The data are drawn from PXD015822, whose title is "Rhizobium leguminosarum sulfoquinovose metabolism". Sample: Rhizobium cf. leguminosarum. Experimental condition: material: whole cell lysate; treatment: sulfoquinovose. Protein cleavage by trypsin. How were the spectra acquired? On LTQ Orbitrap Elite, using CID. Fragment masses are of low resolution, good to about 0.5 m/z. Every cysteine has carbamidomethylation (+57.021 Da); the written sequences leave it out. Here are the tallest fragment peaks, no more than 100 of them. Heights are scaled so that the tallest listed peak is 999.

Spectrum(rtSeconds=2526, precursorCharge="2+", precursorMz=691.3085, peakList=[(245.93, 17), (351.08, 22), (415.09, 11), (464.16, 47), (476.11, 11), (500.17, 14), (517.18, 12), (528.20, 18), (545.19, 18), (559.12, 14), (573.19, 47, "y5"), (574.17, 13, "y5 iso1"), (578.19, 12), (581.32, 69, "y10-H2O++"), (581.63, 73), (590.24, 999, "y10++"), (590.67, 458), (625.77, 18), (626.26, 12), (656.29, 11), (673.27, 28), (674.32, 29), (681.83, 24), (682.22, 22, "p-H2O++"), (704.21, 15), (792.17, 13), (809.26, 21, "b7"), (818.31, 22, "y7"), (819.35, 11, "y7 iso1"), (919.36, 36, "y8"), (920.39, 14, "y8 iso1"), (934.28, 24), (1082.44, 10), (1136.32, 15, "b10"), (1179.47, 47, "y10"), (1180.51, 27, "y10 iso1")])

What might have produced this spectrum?
MAPYTNMPDDVK
Reliability: 99%

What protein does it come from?
BMP family ABC transporter substrate-binding protein (A4U53_05850, A0A179BEV0, Rhizobium leguminosarum), residues 288 to 299 (not unique: other genes encoding it, 17).

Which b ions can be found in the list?
b7 and b10.

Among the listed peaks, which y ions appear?
y5, y7, y8 and y10.